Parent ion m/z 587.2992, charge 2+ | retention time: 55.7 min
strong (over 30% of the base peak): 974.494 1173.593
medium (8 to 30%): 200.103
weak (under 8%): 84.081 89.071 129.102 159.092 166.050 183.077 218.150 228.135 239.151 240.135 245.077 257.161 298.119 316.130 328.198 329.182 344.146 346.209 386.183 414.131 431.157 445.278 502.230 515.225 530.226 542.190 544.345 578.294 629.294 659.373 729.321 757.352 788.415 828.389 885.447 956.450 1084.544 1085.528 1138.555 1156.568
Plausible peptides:
  AQWEDVVQKA (very high)
Monoisotopic mass: 1172.5826 Da
Share of listed intensity explained: 87%
Bond coverage: 8 of 9
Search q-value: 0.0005
Source protein: Male-enhanced antigen 1 (MEA1, Q16626)
Position in protein: 165-174
Precursor neutral mass: 1172.584 Da
Fragment assignments: 84.081 immonium K-17, 159.092 immonium W, 183.077 b2-17, 200.103 b2, 218.150 y2, 228.135 int(VQ), 245.077 int(ED), 257.161 int(QK), 298.119 int(WE-18), 316.130 int(WE), 328.198 y3-18, 329.182 y3-17, 344.146 int(EDV), 346.209 y3, 386.183 b3, 431.157 int(WED), 445.278 y4, 515.225 b4, 530.226 int(WEDV), 544.345 y5, 578.294 parent-18^2+, 659.373 y6, 729.321 b6, 788.415 y7, 828.389 b7, 956.450 b8, 974.494 y8, 1084.544 b9, 1085.528 y9-17, 1173.593 parent

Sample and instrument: The specimen is from Homo sapiens. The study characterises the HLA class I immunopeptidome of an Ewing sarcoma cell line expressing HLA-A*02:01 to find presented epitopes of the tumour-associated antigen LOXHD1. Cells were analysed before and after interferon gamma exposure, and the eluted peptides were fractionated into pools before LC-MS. Sample details: run type: fraction series; strain: SK-N-MC expressing HLA-A*02:01; material: cells; health: Ewing sarcoma; treatment: untreated; extract: HLA class I peptides (bb7.2 immunoprecipitation); fraction: 8. There was no protease digestion in this experiment. These spectra were measured on Orbitrap Fusion.